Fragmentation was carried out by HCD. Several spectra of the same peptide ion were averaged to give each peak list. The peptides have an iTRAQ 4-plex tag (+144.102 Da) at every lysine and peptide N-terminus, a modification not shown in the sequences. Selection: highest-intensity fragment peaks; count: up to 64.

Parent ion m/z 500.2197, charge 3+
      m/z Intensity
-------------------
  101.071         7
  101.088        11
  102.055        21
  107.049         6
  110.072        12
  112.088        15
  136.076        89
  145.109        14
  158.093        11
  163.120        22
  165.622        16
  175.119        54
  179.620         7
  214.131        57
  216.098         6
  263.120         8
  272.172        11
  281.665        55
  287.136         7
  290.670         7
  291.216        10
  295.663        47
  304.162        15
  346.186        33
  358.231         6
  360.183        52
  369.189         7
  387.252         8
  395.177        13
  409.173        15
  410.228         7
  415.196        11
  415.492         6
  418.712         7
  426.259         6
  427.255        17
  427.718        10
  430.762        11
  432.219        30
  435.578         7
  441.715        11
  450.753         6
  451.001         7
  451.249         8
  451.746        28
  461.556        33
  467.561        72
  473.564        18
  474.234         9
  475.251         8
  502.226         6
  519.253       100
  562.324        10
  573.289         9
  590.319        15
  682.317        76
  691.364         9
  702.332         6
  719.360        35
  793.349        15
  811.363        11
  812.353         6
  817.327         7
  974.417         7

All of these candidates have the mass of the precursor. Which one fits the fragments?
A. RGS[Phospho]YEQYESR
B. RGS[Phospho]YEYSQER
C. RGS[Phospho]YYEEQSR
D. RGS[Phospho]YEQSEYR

B

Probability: 0.99
Marked peaks:
- 175.119: y1
- 304.162: y2
- 432.219: y3
- 519.253: y4
- 682.317: y5
- 811.363: y6
- 974.417: y7
- 358.231: b2
- 179.620: b2²⁺
- 263.120: b3²⁺
- 409.173: b5²⁺
- 158.093: y1-NH3
- 287.136: y2-NH3
- 415.196: y3-NH3
- 502.226: y4-NH3
- 793.349: y6-H2O
- 427.255: b3-H3PO4
- 214.131: b3-H3PO4²⁺
- 590.319: b4-H3PO4
- 295.663: b4-H3PO4²⁺
- 719.360: b5-H3PO4
- 360.183: b5-H3PO4²⁺
- 441.715: b6-H3PO4²⁺
- 467.561: precursor-H3PO4³⁺
- 216.098: int(SQ)
- 101.071: Q immonium
- 102.055: E immonium
- 112.088: R-NH3 immonium
- 136.076: Y immonium
- 145.109: tag ion
- 812.353: y6 isotope